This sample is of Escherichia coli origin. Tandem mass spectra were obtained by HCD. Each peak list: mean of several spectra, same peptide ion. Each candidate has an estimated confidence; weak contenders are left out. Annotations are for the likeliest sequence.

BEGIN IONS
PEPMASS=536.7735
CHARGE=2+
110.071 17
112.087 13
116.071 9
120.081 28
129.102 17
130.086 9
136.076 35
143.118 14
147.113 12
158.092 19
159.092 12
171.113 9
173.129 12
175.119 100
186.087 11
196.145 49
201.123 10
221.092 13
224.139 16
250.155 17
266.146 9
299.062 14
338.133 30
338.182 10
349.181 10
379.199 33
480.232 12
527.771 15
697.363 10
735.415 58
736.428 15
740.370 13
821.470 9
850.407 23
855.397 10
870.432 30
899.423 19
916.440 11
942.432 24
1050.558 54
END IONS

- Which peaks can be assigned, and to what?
  175.12: y_1
735.42: y_6
480.23: y_8++
201.12: b_2
338.13: b_3
158.09: y_1-NH3
855.40: y_7-NH3
942.43: y_8-NH3
173.13: a_2
527.77: p-H2O++
112.09: imm. R-NH3
136.08: imm. Y
736.43: y_6 isotope

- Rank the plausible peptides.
  LSDYGVQLR with a sodium ion in place of a proton (+21.982 Da) (unlocalised) - 99%

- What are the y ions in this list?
  y1, y6 and y8.

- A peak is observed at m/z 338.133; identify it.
  The ion b_3 accounts for m/z 338.133: the first 3 residues (LSD), charge 1+.

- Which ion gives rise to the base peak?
  The signal at m/z 175.119 corresponds to y_1, namely the last residue (R), charge 1+.